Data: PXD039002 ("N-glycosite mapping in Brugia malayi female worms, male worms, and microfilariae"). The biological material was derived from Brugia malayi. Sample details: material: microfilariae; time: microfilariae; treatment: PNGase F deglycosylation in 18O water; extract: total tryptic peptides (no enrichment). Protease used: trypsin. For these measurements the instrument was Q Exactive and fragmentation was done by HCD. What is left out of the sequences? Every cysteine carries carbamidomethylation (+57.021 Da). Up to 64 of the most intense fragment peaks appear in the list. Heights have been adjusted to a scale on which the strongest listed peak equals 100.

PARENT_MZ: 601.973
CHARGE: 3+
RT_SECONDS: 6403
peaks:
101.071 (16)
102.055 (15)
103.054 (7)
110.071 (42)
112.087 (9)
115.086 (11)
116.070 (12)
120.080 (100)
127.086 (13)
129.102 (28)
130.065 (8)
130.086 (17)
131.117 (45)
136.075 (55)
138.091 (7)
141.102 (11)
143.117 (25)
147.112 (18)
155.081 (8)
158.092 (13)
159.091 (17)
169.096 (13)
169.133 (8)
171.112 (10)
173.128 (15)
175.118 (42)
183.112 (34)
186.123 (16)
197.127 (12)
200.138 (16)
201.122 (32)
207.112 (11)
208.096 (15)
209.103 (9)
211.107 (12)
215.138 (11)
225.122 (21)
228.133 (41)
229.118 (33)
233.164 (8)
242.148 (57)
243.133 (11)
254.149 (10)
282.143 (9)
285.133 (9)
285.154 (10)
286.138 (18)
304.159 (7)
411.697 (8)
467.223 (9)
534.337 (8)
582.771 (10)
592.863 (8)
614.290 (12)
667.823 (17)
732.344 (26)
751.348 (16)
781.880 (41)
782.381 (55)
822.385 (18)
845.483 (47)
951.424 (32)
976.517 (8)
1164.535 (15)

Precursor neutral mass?
1802.897 Da, which is the difference m/z − 1.00728 multiplied by 3.

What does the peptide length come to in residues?
Length: 15 residues.

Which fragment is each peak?
175.118 [y1], 304.159 [y2], 467.223 [y3], 614.290 [y4], 751.348 [y5], 822.385 [y6], 411.697 [y6++], 951.424 [y7], 1164.535 [y9], 582.771 [y9++], 667.823 [y11++], 732.344 [y12++], 781.880 [y13++], 242.148 [b2], 158.092 [y1-NH3], 225.122 [b2-NH3], 143.117 [internal GI-CO], 171.112 [internal GI], 200.138 [internal QV-CO], 201.122 [internal VE-CO], 209.103 [internal AH], 211.107 [internal VE-H2O], 228.133 [internal QV], 229.118 [internal VE], 285.133 [internal HF], 285.154 [internal GIN], 286.138 [internal VEG], 101.071 [imm(Q)], 102.055 [imm(E)], 110.071 [imm(H)], 112.087 [imm(R-NH3)], 120.080 [imm(F)], 136.075 [imm(Y)], 782.381 [y13++ iso1]

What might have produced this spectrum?
LQVEGINVEAHFYER
Confidence: 99%

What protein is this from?
BMA-NAP-1 (Bma-nap-1, A0A0K0J8P5), residues 40 to 54.

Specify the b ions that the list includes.
b2.

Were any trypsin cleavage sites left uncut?
It has none.

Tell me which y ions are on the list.
y1, y2, y3, y4, y5, y6, y7, y9, y11, y12 and y13.